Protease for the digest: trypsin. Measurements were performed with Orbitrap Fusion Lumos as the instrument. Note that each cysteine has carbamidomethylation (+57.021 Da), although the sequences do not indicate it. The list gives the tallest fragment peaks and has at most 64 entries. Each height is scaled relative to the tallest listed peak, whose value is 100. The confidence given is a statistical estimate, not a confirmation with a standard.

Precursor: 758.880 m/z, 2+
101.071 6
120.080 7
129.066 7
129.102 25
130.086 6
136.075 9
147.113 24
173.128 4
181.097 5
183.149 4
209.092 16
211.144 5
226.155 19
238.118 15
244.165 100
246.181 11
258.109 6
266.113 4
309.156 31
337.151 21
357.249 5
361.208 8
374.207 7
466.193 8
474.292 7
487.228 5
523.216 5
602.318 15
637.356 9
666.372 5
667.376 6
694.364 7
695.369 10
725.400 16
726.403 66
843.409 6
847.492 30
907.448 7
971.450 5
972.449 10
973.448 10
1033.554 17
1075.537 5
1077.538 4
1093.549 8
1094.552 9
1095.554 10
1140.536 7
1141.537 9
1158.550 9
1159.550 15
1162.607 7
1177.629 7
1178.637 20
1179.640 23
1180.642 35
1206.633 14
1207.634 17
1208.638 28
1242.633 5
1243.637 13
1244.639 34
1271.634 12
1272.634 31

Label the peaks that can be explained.
147.113 y1+ +K
246.181 y2+ +V
361.208 y3+ +D
474.292 y4+ +L
637.356 y5+ +Y
847.492 y7+ +PL
1033.554 y9+ +GE
1162.607 y10+ +E
694.364 y13++ +PGA
129.102 y1-H2O+
130.086 y1-NH3+
209.092 b2-H2O+
266.113 b3-H2O+
337.151 b4-H2O+
466.193 b5-H2O+
523.216 b6-H2O+
258.109 int GAE
374.207 int PLY
602.318 int PLYLD
136.075 Imm-Y

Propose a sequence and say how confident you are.
EPGAEGEPLYLDVK
Assignment confidence: 99%

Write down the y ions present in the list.
y1, y2, y3, y4, y5, y7, y9, y10 and y13.

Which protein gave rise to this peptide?
Pyruvate:ferredoxin (Flavodoxin) oxidoreductase (nifJ, A0A2M8TLQ2), residues 334 to 347; number of other genes with the same peptide: 2.

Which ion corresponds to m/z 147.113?
Identity of m/z 147.113: y1+ - the last residue (K), charge 1+.